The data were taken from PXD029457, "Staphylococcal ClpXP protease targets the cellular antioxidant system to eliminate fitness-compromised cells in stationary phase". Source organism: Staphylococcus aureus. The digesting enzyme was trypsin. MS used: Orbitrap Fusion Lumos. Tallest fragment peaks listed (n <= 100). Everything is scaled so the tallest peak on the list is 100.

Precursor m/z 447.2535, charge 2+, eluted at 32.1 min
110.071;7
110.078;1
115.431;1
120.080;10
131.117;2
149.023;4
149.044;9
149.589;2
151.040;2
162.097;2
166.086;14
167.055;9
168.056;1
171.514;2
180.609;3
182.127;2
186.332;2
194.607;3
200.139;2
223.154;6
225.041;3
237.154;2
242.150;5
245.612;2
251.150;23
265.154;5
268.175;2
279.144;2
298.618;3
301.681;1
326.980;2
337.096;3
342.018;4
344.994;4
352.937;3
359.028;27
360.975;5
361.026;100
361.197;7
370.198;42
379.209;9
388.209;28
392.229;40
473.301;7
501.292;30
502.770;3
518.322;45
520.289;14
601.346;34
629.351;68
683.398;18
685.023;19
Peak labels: 110.071 -> imm H; 120.080 -> imm F; 166.086 -> y1; 223.154 -> a2; 251.150 -> b2; 265.154 -> y2; 370.198 -> b3-H2O; 379.209 -> internal-HLQ; 388.209 -> b3; 473.301 -> a4; 501.292 -> b4; 629.351 -> b5
Peptide call: HIHLQVF (confidence 95%)
Mods: none | Chemical formula: C43H64N12O9 | Calculated mass: 892.4919 Da | Cleavages seen: 5 of 6 | Protein match: Acylphosphatase (acyP, Q99U83) | Residues: 3-9 | Protein's organism: Staphylococcus aureus | Measured neutral mass: 892.492 Da | Specificity: one end was not made by the enzyme | Stretches of unproven order: H1-I2